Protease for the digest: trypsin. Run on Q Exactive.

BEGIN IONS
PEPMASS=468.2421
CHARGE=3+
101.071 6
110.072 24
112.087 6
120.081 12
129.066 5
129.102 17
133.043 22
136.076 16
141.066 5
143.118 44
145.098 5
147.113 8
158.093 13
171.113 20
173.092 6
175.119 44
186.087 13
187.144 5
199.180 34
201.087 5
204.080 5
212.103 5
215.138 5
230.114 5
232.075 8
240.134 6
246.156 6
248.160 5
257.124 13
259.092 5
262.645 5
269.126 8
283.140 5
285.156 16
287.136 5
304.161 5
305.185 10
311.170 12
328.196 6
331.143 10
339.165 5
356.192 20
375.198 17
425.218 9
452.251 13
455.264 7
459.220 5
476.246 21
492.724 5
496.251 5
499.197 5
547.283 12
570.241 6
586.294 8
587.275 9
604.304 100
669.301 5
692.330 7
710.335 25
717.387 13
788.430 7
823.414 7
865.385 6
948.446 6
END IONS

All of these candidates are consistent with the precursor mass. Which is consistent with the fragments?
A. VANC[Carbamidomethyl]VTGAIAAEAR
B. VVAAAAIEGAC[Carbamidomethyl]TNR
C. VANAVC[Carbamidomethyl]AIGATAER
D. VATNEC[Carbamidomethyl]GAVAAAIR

C, sequence VANAVC[Carbamidomethyl]AIGATAER.

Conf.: secure
Identified fragments: 101.071 -> int. GA-CO, 112.087 -> Imm-R-NH3, 129.066 -> int. GA, 133.043 -> Imm-C(cam), 143.118 -> a2, 145.098 -> int. AT-CO, 158.093 -> y1-NH3, 171.113 -> b2, 173.092 -> int. AT, 175.119 -> y1, 186.087 -> int. AN, 201.087 -> int. AE, 204.080 -> int. C[Carbamidomethyl]A-CO, 230.114 -> y4-NH3++, 232.075 -> int. C[Carbamidomethyl]A, 257.124 -> int. ANA, 285.156 -> b3, 287.136 -> y2-NH3, 304.161 -> y2, 328.196 -> a4, 331.143 -> int. AVC[Carbamidomethyl], 339.165 -> b4-NH3, 356.192 -> b4, 375.198 -> y3, 455.264 -> b5, 459.220 -> y4-NH3, 476.246 -> y4, 547.283 -> y5, 586.294 -> y6-H2O, 587.275 -> y6-NH3, 604.304 -> y6, 669.301 -> b7-NH3, 717.387 -> y7, 788.430 -> y8, 948.446 -> y9